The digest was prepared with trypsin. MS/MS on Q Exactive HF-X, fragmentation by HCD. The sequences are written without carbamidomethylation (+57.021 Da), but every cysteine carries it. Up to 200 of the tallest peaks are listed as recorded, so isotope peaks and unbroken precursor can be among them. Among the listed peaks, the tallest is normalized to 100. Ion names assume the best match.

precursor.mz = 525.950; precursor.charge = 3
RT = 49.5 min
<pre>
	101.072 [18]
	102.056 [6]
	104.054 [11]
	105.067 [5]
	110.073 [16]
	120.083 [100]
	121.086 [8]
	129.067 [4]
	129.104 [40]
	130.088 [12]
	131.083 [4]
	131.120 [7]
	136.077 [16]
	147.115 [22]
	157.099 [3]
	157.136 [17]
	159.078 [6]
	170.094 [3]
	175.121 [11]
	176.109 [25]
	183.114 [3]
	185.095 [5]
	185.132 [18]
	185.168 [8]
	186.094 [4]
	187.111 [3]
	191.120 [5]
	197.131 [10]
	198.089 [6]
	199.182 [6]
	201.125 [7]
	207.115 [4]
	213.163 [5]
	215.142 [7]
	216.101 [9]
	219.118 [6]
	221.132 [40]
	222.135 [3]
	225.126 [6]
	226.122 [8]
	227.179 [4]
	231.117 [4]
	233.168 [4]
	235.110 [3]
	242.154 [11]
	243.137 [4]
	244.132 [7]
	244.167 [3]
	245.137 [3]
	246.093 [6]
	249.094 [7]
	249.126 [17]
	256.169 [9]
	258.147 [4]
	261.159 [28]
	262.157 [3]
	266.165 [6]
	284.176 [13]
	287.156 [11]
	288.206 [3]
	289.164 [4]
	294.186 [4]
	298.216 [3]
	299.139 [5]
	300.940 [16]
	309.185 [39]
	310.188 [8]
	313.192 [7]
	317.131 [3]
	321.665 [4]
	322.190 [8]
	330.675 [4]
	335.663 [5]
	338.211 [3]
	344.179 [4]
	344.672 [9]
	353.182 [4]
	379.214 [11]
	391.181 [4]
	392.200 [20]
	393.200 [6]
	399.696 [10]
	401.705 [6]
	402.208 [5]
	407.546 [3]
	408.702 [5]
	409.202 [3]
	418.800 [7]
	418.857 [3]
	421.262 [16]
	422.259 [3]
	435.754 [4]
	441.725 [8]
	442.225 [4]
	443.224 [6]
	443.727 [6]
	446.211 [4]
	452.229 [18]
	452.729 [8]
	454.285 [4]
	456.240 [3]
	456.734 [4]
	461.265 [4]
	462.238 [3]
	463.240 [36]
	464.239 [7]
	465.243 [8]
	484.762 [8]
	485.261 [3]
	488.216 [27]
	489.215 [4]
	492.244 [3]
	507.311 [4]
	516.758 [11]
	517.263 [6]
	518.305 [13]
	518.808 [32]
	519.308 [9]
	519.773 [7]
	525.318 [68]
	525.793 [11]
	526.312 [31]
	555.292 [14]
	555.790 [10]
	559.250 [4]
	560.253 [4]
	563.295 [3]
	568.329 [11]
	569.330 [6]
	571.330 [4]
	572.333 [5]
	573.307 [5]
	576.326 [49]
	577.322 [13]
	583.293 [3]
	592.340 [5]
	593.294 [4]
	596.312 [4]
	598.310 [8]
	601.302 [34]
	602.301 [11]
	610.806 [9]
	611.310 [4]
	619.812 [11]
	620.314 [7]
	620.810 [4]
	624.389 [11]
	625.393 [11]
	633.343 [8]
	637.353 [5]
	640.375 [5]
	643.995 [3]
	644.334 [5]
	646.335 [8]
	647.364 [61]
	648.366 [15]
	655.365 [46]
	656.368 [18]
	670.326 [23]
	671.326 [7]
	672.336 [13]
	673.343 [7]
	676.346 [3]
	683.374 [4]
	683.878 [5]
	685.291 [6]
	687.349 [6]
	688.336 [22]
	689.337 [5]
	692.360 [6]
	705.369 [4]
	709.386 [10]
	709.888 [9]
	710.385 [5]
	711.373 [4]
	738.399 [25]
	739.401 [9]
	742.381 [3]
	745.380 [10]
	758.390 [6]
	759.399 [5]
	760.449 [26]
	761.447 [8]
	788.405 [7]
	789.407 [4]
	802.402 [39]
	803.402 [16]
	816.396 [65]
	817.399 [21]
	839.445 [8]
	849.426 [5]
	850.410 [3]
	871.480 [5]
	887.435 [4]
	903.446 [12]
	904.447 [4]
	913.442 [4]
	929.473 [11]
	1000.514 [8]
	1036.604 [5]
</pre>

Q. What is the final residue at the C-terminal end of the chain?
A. The residue is lysine (K).

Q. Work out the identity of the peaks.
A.
816.396  b7
647.364  y6
576.326  y5
129.104  y1-H2O
463.240  y4
601.302  b5
261.159  y2
488.216  b4
760.449  y7
670.326  b6-H2O
688.336  b6
147.115  y1
817.399  b7 iso1
392.200  y3
101.072  Imm-Q
648.366  y6 iso1
130.088  y1-NH3
929.473  b8
104.054  Imm-M
602.301  b5 iso1
399.696  b7-H2O^2+
344.672  b6^2+
256.169  internal-ALA
1000.514  b9
761.447  y7 iso1
465.243  b8^2+
788.405  a7
313.192  internal-QLA
244.132  y2-NH3
464.239  y4 iso1
671.326  b6-H2O iso1
393.200  y3 iso1
102.056  Imm-E
871.480  y8-NH3
335.663  b6-H2O^2+
573.307  a5
408.702  b7^2+
689.337  b6 iso1
456.734  b8-NH3^2+
489.215  b4 iso1
131.083  y2^2+
446.211  y4-NH3
789.407  a7 iso1
317.131  internal-AMN
298.216  internal-LAL
456.240  b8-H2O^2+
245.137  y2-NH3 iso1
583.293  b5-H2O
409.202  b7^2+ iso1

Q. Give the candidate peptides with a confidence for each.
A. SRDELSQLALAMNK, probability 99%

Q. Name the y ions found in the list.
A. y1, y2, y3, y4, y5, y6 and y7.

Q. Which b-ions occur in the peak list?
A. b4, b5, b6, b7, b8 and b9.

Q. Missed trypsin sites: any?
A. Missed sites: 1, after R2.